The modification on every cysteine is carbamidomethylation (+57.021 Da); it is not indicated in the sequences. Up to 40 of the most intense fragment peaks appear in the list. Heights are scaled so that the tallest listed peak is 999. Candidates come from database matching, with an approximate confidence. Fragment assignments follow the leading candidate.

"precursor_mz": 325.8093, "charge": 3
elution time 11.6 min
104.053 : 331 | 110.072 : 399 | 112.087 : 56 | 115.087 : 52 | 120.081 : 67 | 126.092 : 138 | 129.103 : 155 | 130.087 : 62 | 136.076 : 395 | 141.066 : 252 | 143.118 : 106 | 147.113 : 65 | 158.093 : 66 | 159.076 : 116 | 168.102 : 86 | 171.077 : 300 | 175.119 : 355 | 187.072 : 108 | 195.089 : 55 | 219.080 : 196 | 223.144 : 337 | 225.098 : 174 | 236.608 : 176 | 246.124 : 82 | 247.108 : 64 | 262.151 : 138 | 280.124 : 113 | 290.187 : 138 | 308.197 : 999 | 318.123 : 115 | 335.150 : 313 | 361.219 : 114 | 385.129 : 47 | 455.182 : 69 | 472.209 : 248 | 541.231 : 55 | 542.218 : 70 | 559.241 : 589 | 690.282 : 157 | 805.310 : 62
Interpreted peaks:
m/z 175.119: y1 +R
m/z 335.150: y2 +C
m/z 472.209: y3 +H
m/z 236.608: y3 2+
m/z 559.241: y4 +S
m/z 280.124: y4 2+
m/z 690.282: y5 +M
m/z 805.310: y6 +D
m/z 158.093: y1-NH3
m/z 318.123: y2-NH3
m/z 455.182: y3-NH3
m/z 541.231: y4-H2O
m/z 542.218: y4-NH3
m/z 143.118: a2
m/z 159.076: int AD-CO
m/z 187.072: int AD
m/z 219.080: int MS
m/z 225.098: int SH
m/z 385.129: int SHC
m/z 104.053: imm. M
m/z 110.072: imm. H
m/z 112.087: imm. R-NH3
Peptide matches:
* VADMSHCR	99%
Modified residues: only the fixed ones; Formula: C37H62N14O13S2; Calculated monoisotopic mass: 974.4062 Da; Error: -0.2 ppm; Bonds covered: 6 of 7; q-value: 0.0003; Taxon: Drosophila melanogaster; Neutral mass: 974.406 Da; Residues the ladder does not order: V1-A2

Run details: The sample is from Drosophila melanogaster. The study asks how Drosophila Neuroligin 2 (DNlg2) controls F-actin assembly at the neuromuscular junction. Mass spectrometry was used to find DNlg2-interacting proteins. One experiment used GFP-Trap pull-down of EGFP-tagged DNlg2 against a GFP-only control. The other used GST pull-downs of the extracellular and intracellular DNlg2 fragments incubated with adult fly head lysate. Experimental condition: extract: affinity pull-down. Protease for the digest: trypsin. Setup: Q Exactive, HCD.